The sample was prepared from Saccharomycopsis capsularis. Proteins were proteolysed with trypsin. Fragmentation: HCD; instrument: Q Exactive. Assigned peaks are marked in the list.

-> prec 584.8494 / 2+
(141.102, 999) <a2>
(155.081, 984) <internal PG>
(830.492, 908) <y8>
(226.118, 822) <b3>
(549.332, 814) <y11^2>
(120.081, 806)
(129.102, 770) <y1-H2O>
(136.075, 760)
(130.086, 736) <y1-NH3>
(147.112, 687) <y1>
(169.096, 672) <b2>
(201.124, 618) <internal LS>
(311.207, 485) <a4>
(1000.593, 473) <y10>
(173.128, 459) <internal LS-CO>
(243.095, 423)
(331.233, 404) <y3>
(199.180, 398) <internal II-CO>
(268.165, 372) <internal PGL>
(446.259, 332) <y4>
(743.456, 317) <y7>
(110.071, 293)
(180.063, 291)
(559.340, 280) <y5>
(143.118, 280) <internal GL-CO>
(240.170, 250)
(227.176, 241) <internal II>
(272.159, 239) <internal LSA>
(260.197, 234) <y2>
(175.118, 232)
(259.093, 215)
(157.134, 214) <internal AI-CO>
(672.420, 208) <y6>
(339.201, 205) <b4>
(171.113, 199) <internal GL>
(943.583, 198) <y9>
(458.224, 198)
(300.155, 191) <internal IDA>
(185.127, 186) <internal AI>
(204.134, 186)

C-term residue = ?
Lysine (K)

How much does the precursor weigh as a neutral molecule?
1167.684 Da, found by subtracting 1.00728 from the m/z and multiplying the difference by 2.

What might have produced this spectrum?
APGLSAIIDALK
Probability: 99%

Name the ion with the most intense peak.
m/z 141.102 is identified as a2, representing the first 2 residues (AP), charge 1+, minus CO.